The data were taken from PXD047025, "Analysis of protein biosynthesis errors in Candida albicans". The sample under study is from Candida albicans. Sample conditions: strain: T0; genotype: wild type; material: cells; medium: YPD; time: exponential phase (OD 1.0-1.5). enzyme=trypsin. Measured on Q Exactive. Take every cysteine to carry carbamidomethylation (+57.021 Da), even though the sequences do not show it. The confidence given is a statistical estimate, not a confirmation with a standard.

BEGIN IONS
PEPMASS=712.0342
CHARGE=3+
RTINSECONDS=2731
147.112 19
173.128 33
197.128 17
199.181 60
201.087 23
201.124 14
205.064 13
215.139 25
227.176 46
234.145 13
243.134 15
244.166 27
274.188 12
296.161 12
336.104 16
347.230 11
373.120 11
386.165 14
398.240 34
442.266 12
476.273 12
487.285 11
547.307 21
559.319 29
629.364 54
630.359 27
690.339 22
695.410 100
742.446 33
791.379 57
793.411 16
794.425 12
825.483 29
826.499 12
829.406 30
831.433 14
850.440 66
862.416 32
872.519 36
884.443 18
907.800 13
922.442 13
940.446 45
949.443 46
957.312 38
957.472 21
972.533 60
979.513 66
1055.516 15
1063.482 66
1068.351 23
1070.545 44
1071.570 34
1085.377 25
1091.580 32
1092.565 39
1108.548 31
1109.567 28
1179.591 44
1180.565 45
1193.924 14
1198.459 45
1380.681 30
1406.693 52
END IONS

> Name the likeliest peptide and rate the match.
  KTSAVAALTEVNSADEAELSK	firm

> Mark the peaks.
y10+ = 1063.482, b10+ = 972.533, y7+ = 791.379, b7+ = 629.364, y9+ = 949.443, b8+ = 742.446, y8+ = 862.416, b9-H2O+ = 825.483, y5+ = 547.307, y1+ = 147.112, y2+ = 234.145, y4+ = 476.273, y3+ = 347.230, b5+ = 487.285

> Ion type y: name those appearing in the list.
y1, y2, y3, y4, y5, y7, y8, y9 and y10.

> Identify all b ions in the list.
b5, b7, b8 and b10.

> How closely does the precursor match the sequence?
Theoretical m/z = 712.0340, thus error = +0.3 ppm.